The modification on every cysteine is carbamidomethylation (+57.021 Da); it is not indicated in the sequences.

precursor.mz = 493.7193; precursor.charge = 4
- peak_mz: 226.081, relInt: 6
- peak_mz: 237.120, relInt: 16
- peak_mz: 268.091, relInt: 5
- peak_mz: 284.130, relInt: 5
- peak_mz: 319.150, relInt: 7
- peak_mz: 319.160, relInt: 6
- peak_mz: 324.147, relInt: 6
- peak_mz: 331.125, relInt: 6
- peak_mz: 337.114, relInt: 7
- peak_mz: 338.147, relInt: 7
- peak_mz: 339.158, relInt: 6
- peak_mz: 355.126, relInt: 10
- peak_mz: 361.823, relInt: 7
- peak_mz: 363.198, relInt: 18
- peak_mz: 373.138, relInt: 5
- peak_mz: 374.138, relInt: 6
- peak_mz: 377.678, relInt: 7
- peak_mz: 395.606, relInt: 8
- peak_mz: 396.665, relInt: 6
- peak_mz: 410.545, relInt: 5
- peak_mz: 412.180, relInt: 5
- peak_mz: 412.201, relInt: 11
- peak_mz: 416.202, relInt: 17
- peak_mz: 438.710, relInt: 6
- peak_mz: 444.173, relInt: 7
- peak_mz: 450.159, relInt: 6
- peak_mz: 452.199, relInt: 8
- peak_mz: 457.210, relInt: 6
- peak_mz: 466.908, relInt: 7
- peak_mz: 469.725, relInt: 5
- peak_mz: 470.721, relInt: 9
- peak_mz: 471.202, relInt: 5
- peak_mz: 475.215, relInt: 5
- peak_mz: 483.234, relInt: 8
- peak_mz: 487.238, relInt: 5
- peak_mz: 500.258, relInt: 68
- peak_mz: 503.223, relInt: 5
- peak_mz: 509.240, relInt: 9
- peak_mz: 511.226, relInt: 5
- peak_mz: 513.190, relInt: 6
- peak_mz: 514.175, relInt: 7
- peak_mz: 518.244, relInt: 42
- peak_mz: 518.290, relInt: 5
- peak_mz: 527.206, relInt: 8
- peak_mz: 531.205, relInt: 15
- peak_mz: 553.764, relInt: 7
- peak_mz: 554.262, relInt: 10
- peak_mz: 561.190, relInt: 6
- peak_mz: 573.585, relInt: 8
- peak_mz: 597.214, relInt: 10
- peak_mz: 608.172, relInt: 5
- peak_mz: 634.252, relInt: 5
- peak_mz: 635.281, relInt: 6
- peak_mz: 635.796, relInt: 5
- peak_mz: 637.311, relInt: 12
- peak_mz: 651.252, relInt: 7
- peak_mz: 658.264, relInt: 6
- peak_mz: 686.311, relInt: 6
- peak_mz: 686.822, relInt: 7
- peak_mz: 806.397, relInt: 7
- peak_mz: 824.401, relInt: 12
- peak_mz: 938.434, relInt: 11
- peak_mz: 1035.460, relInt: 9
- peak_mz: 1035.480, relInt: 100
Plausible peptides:
  ASNEEATYAPDWHHSTR (prob. 99%)
Molecular formula: C84H118N26O30
Bonds covered: 9 of 16
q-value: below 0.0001
Protein match: Ubiquinol oxidase subunit 2 (qoxA, A0A0H3C994)
Position in protein: 75-91
Protein's organism: Caulobacter vibrioides
Fragment ions:
- peak_mz: 226.081, relInt: 6, ann: ?
- peak_mz: 237.120, relInt: 16, ann: ?
- peak_mz: 268.091, relInt: 5, ann: ?
- peak_mz: 284.130, relInt: 5, ann: ?
- peak_mz: 319.150, relInt: 7, ann: ?
- peak_mz: 319.160, relInt: 6, ann: y5++
- peak_mz: 324.147, relInt: 6, ann: WH internal
- peak_mz: 331.125, relInt: 6, ann: SNE internal
- peak_mz: 337.114, relInt: 7, ann: ?
- peak_mz: 338.147, relInt: 7, ann: ?
- peak_mz: 339.158, relInt: 6, ann: ?
- peak_mz: 355.126, relInt: 10, ann: NEE-H2O internal
- peak_mz: 361.823, relInt: 7, ann: ?
- peak_mz: 363.198, relInt: 18, ann: y3
- peak_mz: 373.138, relInt: 5, ann: NEE internal
- peak_mz: 374.138, relInt: 6, ann: ?
- peak_mz: 377.678, relInt: 7, ann: ?
- peak_mz: 395.606, relInt: 8, ann: ?
- peak_mz: 396.665, relInt: 6, ann: ?
- peak_mz: 410.545, relInt: 5, ann: ?
- peak_mz: 412.180, relInt: 5, ann: ?
- peak_mz: 412.201, relInt: 11, ann: y6++
- peak_mz: 416.202, relInt: 17, ann: ?
- peak_mz: 438.710, relInt: 6, ann: ?
- peak_mz: 444.173, relInt: 7, ann: NEEA internal
- peak_mz: 450.159, relInt: 6, ann: ?
- peak_mz: 452.199, relInt: 8, ann: ?
- peak_mz: 457.210, relInt: 6, ann: ?
- peak_mz: 466.908, relInt: 7, ann: ?
- peak_mz: 469.725, relInt: 5, ann: ?
- peak_mz: 470.721, relInt: 9, ann: ?
- peak_mz: 471.202, relInt: 5, ann: ?
- peak_mz: 475.215, relInt: 5, ann: ?
- peak_mz: 483.234, relInt: 8, ann: y4-NH3
- peak_mz: 487.238, relInt: 5, ann: ?
- peak_mz: 500.258, relInt: 68, ann: y4
- peak_mz: 503.223, relInt: 5, ann: ?
- peak_mz: 509.240, relInt: 9, ann: y8-H2O++
- peak_mz: 511.226, relInt: 5, ann: ?
- peak_mz: 513.190, relInt: 6, ann: b5-H2O
- peak_mz: 514.175, relInt: 7, ann: b5-NH3
- peak_mz: 518.244, relInt: 42, ann: y8++
- peak_mz: 518.290, relInt: 5, ann: ?
- peak_mz: 527.206, relInt: 8, ann: ?
- peak_mz: 531.205, relInt: 15, ann: b5
- peak_mz: 553.764, relInt: 7, ann: y9++
- peak_mz: 554.262, relInt: 10, ann: ?
- peak_mz: 561.190, relInt: 6, ann: ?
- peak_mz: 573.585, relInt: 8, ann: ?
- peak_mz: 597.214, relInt: 10, ann: ?
- peak_mz: 608.172, relInt: 5, ann: ?
- peak_mz: 634.252, relInt: 5, ann: ?
- peak_mz: 635.281, relInt: 6, ann: y10++
- peak_mz: 635.796, relInt: 5, ann: ?
- peak_mz: 637.311, relInt: 12, ann: y5
- peak_mz: 651.252, relInt: 7, ann: ?
- peak_mz: 658.264, relInt: 6, ann: ?
- peak_mz: 686.311, relInt: 6, ann: ?
- peak_mz: 686.822, relInt: 7, ann: ?
- peak_mz: 806.397, relInt: 7, ann: ?
- peak_mz: 824.401, relInt: 12, ann: ?
- peak_mz: 938.434, relInt: 11, ann: y7
- peak_mz: 1035.460, relInt: 9, ann: ?
- peak_mz: 1035.480, relInt: 100, ann: y8

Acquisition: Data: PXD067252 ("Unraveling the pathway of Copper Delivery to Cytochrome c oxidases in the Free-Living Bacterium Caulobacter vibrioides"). The origin of the sample is Caulobacter vibrioides NA1000. Digestion was done with trypsin. Analysis was carried out on timsTOF Pro.